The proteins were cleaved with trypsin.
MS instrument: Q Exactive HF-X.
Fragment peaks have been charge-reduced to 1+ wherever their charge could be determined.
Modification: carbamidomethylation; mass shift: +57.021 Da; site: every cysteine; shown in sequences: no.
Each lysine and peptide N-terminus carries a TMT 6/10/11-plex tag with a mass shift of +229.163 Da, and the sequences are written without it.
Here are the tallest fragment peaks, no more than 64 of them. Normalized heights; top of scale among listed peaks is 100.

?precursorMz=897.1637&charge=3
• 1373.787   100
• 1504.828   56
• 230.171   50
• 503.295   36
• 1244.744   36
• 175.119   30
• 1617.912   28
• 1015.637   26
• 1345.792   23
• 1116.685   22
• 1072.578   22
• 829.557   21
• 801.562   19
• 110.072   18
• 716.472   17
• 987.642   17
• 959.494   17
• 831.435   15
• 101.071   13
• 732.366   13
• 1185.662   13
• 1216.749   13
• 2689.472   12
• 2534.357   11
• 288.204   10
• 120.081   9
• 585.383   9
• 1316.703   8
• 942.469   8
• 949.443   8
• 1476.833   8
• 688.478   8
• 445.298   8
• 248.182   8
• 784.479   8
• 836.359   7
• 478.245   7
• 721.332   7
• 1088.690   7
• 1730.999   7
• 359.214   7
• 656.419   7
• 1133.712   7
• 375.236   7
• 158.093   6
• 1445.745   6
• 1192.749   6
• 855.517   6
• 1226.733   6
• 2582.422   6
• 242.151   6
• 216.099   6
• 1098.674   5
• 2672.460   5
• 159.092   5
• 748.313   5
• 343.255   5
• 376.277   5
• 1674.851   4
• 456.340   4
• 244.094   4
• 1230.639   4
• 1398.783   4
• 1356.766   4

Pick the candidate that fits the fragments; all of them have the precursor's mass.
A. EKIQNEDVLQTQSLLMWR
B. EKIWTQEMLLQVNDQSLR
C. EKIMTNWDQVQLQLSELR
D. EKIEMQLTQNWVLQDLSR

EKIWTQEMLLQVNDQSLR, listed as B. Matched b and y ions: 4 for A, 22 for B, 5 for C and 5 for D.

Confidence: firm
Annotated peaks:
y1	175.119
y2	288.204
y3	375.236
y4	503.295
y6	732.366
y7	831.435
y8	959.494
y9	1072.578
y10	1185.662
y11	1316.703
y12	1445.745
y14	1674.851
b1	359.214
b2	716.472
b3	829.557
b4	1015.637
b5	1116.685
b6	1244.744
b7	1373.787
b8	1504.828
b9	1617.912
b10	1730.999
y1-NH3	158.093
y8-NH3	942.469
b5-H2O	1098.674
b6-H2O	1226.733
b7-NH3	1356.766
a2	688.478
a3	801.562
a4	987.642
a5	1088.690
a6	1216.749
a7	1345.792
a8	1476.833
p	2689.472
QS internal	216.099
LQ internal	242.151
DQ internal	244.094
immonium Q	101.071
immonium W	159.092
cleaved tag	230.171